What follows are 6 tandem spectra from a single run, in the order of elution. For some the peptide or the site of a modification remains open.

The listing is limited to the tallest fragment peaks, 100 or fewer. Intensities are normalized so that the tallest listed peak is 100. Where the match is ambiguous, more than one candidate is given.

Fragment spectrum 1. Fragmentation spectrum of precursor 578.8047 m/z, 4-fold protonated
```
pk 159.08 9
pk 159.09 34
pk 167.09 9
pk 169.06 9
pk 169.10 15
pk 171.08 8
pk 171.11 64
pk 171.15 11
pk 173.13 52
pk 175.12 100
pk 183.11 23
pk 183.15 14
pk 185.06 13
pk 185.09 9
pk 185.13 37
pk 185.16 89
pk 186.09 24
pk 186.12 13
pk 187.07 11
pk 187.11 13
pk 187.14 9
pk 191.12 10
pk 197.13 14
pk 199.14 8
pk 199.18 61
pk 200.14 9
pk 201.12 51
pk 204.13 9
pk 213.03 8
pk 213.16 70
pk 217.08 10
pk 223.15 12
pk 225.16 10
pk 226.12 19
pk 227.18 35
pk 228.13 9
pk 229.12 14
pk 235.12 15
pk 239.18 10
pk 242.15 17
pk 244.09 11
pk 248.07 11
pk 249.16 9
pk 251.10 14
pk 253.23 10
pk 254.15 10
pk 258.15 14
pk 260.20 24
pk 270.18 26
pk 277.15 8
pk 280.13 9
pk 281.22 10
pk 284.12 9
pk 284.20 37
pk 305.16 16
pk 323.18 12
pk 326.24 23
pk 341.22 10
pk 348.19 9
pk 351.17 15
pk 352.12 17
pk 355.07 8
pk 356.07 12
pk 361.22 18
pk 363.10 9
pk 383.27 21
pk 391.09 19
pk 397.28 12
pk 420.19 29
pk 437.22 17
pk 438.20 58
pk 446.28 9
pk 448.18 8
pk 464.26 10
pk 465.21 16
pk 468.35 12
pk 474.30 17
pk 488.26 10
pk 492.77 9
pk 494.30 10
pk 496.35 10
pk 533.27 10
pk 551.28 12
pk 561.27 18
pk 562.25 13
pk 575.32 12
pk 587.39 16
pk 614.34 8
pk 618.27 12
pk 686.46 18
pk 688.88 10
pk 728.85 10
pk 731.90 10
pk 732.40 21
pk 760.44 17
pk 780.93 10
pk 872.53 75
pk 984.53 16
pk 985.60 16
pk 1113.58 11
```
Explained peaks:
m/z 260.20: y2 +IK
m/z 446.28: y3 +W
m/z 575.32: y4 +E
m/z 760.44: y5 +K(cam)
m/z 254.15: y5+++
m/z 984.53: y7 +SH
m/z 492.77: y7++
m/z 1113.58: y8 +E
m/z 728.85: y11++ +DDL
m/z 213.16: b2 +VL
m/z 326.24: b3 +L
m/z 496.35: b5 +LG
m/z 185.16: a2
m/z 468.35: a5
m/z 159.09: immonium W
Likeliest peptide: VLLLGLSC(cam)DDLESHK(cam)EWIK
Probability: 70%
Could also be: something unlisted, 30%

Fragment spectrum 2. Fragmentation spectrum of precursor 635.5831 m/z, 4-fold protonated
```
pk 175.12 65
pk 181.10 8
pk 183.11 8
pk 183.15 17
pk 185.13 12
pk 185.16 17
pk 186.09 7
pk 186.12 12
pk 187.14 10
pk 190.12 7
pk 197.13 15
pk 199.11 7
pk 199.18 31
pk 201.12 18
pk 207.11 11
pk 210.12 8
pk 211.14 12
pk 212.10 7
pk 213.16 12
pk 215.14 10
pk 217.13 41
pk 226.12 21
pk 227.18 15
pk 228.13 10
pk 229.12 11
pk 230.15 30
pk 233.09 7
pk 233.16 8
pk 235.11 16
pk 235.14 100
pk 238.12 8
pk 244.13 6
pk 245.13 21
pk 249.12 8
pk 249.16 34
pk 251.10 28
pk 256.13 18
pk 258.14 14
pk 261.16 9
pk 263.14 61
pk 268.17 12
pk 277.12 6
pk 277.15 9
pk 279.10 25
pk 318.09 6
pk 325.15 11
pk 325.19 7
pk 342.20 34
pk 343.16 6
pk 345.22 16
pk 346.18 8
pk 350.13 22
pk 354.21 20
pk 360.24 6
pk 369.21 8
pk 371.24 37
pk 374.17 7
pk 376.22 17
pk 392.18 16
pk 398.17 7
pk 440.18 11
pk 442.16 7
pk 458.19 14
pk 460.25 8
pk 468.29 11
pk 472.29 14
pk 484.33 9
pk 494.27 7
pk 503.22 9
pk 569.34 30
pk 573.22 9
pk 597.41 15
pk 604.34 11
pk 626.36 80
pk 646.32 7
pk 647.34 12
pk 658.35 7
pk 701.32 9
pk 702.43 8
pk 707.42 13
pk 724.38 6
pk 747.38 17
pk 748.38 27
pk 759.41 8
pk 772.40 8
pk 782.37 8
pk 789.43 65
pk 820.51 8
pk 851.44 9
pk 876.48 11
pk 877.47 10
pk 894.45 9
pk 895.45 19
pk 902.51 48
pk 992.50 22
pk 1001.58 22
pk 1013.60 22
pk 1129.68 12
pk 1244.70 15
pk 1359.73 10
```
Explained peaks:
m/z 175.12: y1 +R
m/z 371.24: y3 +PV
m/z 186.12: y3++
m/z 472.29: y4 +T
m/z 569.34: y5 +P
m/z 626.36: y6 +G
m/z 789.43: y7 +Y
m/z 902.51: y8 +L
m/z 1001.58: y9 +V
m/z 1129.68: y10 +K
m/z 1244.70: y11 +D
m/z 1359.73: y12 +N(deam)
m/z 851.44: y16++
m/z 263.14: b2 +YV
m/z 376.22: b3 +L
m/z 604.34: b5 +LD
m/z 992.50: b9
m/z 354.21: y3-NH3
m/z 228.13: y4-NH3++
m/z 772.40: y7-NH3
m/z 245.13: b2-H2O
m/z 235.14: a2
m/z 181.10: int. PT-H2O
m/z 185.16: int. VL-CO
m/z 197.13: int. PV
m/z 199.11: int. PT
m/z 199.18: int. LL-CO
m/z 201.12: int. LD-CO
m/z 213.16: int. VL
m/z 226.12: int. APG
m/z 227.18: int. LL
m/z 229.12: int. LD
m/z 238.12: int. PGT-H2O
m/z 244.13: int. DK
m/z 249.16: int. LY-CO
m/z 251.10: int. DY-CO
m/z 256.13: int. PGT
m/z 277.15: int. LY
m/z 279.10: int. DY
m/z 318.09: int. SN(deam)D
m/z 342.20: int. LLD
m/z 343.16: int. PGTS
m/z 350.13: int. DYA
m/z 392.18: int. LDY
m/z 458.19: int. PGTSN(deam)
m/z 573.22: int. PGTSN(deam)D
Likeliest peptide: YVLLDYAPGTSN(deam)DKVLYGPTPVR
Probability: 95%
Chemical formula: C117H179N27O36 | Matched intensity: 64%

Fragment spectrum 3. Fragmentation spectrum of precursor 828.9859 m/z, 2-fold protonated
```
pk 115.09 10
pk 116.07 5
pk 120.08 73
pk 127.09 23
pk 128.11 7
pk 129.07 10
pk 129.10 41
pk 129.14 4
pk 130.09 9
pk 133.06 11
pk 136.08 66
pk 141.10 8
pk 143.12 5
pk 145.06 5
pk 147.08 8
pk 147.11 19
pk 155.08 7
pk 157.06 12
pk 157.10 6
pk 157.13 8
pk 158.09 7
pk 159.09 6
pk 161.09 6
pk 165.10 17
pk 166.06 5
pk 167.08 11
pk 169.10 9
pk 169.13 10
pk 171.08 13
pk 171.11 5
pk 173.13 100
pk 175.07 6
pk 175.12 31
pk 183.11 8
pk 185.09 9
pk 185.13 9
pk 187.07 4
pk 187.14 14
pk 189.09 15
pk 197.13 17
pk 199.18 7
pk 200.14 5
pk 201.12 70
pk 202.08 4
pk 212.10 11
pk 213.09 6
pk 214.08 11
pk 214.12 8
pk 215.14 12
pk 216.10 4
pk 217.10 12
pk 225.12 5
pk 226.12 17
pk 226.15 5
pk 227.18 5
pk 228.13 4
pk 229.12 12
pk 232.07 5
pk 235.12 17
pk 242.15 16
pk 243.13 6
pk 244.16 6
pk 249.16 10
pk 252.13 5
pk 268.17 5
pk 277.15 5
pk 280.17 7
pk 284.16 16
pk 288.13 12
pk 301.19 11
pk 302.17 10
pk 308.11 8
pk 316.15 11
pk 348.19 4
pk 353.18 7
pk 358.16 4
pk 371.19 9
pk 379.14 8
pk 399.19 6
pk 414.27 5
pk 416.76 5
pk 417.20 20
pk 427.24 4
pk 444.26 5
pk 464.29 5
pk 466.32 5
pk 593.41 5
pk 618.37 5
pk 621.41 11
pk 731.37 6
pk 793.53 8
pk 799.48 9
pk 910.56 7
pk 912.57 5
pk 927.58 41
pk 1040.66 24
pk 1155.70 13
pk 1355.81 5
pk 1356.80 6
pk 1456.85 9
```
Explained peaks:
m/z 147.11: y1 +K
m/z 618.37: y4 +RW(ox)L
m/z 927.58: y7 +PVL
m/z 464.29: y7++
m/z 1040.66: y8 +L
m/z 1155.70: y9 +D
m/z 1355.81: y11 +SL
m/z 1456.85: y12 +T
m/z 201.12: b2 +TV
m/z 302.17: b3 +T
m/z 129.10: y1-H2O
m/z 130.09: y1-NH3
m/z 444.26: y3-H2O
m/z 910.56: y7-NH3
m/z 183.11: b2-H2O
m/z 284.16: b3-H2O
m/z 371.19: b4-H2O
m/z 173.13: a2
m/z 316.15: int. SLD
m/z 417.20: int. TSLD
m/z 159.09: immonium W
Likeliest peptide: TVTSLDLPVLRW(ox)LK
Probability: 70%
Could also be: something unlisted, 30%

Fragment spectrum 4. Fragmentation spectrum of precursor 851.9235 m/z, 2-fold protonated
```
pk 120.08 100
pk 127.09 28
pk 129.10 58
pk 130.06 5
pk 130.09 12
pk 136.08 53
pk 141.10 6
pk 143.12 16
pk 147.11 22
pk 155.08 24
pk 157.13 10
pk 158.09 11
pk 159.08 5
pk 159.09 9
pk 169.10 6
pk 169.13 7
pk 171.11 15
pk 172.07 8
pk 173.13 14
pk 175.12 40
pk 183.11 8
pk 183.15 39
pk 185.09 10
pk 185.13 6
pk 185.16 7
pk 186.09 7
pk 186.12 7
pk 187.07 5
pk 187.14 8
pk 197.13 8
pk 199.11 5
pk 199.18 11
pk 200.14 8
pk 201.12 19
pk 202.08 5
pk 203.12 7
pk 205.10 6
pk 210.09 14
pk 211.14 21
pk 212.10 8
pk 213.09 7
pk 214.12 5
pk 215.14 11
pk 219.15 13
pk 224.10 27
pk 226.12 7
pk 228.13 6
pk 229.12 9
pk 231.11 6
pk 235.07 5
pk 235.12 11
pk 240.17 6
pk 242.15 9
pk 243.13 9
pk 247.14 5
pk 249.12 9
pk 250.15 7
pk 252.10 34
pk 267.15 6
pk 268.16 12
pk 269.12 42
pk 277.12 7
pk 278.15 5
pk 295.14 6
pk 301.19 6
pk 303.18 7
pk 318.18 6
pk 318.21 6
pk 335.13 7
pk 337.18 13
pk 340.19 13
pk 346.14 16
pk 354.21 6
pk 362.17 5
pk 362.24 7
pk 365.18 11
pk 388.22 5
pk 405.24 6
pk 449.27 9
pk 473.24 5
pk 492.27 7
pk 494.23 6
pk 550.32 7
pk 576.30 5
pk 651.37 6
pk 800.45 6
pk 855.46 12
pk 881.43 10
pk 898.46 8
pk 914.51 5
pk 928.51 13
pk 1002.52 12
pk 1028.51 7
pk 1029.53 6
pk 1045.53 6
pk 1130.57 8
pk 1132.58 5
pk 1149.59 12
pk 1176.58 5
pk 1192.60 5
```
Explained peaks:
m/z 147.11: y1 +K
m/z 318.21: y2 +K(carb)
m/z 405.24: y3 +S
m/z 492.27: y4 +S
m/z 898.46: y8
m/z 1045.53: y9 +F
m/z 1192.60: y10 +F
m/z 172.07: b2 +NG
m/z 269.12: b3 +P
m/z 129.10: y1-H2O
m/z 130.09: y1-NH3
m/z 301.19: y2-NH3
m/z 388.22: y3-NH3
m/z 576.30: y5-NH3
m/z 881.43: y8-NH3
m/z 1028.51: y9-NH3
m/z 252.10: b3-NH3
m/z 365.18: b4-NH3
m/z 494.23: b5-NH3
m/z 268.16: int. GPL
m/z 340.19: int. PLE
m/z 120.08: immonium F
Likeliest peptide: NGPLEFFGFTTSSK(carb)K
Probability: 45%
Could also be: something unlisted, 55%

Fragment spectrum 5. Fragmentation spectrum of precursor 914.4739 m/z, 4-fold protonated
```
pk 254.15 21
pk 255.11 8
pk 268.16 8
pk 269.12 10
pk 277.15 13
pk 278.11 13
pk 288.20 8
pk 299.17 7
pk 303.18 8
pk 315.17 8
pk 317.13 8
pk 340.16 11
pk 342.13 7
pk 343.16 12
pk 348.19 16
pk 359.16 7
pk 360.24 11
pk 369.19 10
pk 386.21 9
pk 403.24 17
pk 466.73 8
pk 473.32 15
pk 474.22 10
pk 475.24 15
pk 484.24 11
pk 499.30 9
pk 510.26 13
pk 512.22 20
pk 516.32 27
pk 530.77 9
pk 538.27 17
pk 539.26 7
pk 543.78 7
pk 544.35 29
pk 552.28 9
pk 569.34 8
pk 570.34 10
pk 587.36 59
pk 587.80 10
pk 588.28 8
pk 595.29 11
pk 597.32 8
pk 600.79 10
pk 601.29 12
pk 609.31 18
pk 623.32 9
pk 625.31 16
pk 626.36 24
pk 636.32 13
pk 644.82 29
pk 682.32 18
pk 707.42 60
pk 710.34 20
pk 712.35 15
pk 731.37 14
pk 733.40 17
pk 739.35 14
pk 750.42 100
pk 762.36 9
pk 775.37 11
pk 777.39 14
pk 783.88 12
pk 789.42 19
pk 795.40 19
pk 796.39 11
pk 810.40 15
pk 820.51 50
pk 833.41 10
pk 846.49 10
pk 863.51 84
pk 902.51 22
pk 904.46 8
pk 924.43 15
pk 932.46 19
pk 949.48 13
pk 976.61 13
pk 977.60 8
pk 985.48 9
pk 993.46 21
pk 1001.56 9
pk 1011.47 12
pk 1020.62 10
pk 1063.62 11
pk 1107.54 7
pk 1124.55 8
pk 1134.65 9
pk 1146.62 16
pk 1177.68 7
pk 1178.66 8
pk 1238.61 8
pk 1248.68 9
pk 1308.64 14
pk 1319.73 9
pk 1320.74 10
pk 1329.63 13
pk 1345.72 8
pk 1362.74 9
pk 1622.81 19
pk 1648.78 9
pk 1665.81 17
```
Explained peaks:
m/z 403.24: y3 +K(carb)GR
m/z 516.32: y4 +L
m/z 587.36: y5 +A
m/z 750.42: y6 +Y
m/z 863.51: y7 +I
m/z 976.61: y8 +I
m/z 1063.62: y9 +S
m/z 1177.68: y10 +N
m/z 1362.74: y12 +NA
m/z 538.27: b5
m/z 595.29: b6 +G
m/z 682.32: b7 +S
m/z 795.40: b8 +L
m/z 932.46: b9 +H
m/z 466.73: b9++
m/z 530.77: b10++ +K
m/z 587.80: b11++ +N
m/z 386.21: y3-NH3
m/z 499.30: y4-NH3
m/z 570.34: y5-NH3
m/z 733.40: y6-NH3
m/z 846.49: y7-NH3
m/z 1345.72: y12-NH3
m/z 254.15: b3-H2O
m/z 777.39: b8-H2O
m/z 510.26: a5
m/z 904.46: a9
m/z 299.17: int. LNA
m/z 315.17: int. NSI
m/z 348.19: int. IYA
m/z 512.22: int. PHYN
m/z 625.31: int. PHYNL
m/z 739.35: int. PHYNLN
Likeliest peptide: LSAEHGSLHKNTM(ox)FVPHYNLNANSIIYALK(carb)GR
Probability: 80%
Could also be: something unlisted, 20%

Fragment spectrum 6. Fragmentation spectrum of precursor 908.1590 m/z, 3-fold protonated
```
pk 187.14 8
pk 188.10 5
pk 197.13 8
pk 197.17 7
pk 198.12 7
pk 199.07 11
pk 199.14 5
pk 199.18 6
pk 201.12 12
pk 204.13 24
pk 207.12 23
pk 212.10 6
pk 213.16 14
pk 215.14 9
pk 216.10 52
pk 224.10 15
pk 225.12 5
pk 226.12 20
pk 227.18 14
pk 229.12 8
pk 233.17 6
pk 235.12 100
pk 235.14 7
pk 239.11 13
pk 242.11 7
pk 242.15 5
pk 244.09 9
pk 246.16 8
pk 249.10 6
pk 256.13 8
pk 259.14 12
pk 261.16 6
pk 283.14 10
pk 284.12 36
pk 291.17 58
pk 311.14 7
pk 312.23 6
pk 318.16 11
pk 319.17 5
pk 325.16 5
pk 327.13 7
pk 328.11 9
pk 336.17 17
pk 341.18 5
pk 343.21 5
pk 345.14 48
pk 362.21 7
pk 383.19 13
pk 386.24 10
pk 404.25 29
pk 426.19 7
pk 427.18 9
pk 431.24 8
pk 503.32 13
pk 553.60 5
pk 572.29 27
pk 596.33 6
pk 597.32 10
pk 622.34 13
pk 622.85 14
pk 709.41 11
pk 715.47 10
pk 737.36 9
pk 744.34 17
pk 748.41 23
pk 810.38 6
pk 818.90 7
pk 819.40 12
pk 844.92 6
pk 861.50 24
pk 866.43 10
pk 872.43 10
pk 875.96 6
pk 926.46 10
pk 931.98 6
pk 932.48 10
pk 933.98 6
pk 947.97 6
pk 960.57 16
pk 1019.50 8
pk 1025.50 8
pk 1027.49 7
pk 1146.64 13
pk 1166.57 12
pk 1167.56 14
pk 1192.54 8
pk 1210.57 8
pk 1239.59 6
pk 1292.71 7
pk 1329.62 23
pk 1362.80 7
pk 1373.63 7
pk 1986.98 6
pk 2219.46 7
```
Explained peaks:
m/z 204.13: y2 +GK
m/z 291.17: y3 +S
m/z 404.25: y4 +L
m/z 503.32: y5 +V
m/z 715.47: y7 +LV
m/z 1292.71: y12
m/z 259.14: b2 +SK(carb)
m/z 866.43: b15++
m/z 386.24: y4-H2O
m/z 242.11: b2-NH3
Likeliest peptide: SK(carb)PHTIFLPQHTDADYILVVLSGK
Probability: 25%
Could also be: (carb)-SKPHTIFLPQHTDADYILVVLSGK, 5%; something unlisted, 70%
Same sequence; the site is what is uncertain.

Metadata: The enzyme used for digestion was trypsin. The data were collected using HCD fragmentation.